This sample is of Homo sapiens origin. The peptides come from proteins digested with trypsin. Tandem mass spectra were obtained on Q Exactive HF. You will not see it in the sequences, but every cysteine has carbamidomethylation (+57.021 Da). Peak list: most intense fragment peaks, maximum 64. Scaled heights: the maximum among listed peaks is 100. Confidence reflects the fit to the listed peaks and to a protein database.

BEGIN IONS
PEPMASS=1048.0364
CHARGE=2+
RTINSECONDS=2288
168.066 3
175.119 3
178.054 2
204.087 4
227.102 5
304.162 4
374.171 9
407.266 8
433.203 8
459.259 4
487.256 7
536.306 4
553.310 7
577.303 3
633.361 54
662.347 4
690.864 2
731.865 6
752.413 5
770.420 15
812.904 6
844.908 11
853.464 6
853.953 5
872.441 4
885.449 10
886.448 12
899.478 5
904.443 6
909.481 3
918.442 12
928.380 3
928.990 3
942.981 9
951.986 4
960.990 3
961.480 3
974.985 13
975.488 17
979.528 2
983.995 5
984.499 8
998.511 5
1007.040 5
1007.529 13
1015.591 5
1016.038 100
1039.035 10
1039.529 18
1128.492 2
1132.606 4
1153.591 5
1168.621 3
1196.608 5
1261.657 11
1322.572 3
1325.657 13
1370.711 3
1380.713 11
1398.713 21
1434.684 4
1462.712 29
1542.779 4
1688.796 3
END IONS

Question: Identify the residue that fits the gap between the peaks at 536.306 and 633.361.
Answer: A residue mass of 97.053, that of proline (P), matches the observed gap of 97.055.

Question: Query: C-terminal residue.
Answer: Lysine, symbol K.

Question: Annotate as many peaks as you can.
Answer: y3 (407.266), y4 (536.306), y5 (633.361), y6 (770.420), y7 (899.478), y13 (1542.779), y15++ (885.449), b5 (553.310), b11 (1196.608), b12 (1325.657), b13 (1462.712), b13++ (731.865), b15 (1688.796), b15++ (844.908), b16++ (918.442), b17++ (974.985), y6-H2O (752.413), b11-CH4SO (1132.606), b12-CH4SO (1261.657), b13-CH4SO (1398.713), a11 (1168.621), parent-CH4SO++ (1016.038), parent-H2O++ (1039.035), parent-NH3++ (1039.529), int(PE) (227.102), int(PEF) (374.171), int(PEFL) (487.256), b17++ iso1 (975.488)

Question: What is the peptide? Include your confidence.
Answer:
1) VPEARPNSM[Oxidation]VVEHPEFLK, 99%

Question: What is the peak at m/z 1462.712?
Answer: Identity of m/z 1462.712: b13 - the first 13 residues (VPEARPNSMVVEH), charge 1+.

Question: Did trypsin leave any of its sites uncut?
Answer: None were missed.

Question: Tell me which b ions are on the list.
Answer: b5, b11, b12, b13, b15, b16 and b17.

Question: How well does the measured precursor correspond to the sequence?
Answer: m/z calculated: 1048.0357. Resulting error: +0.7 ppm.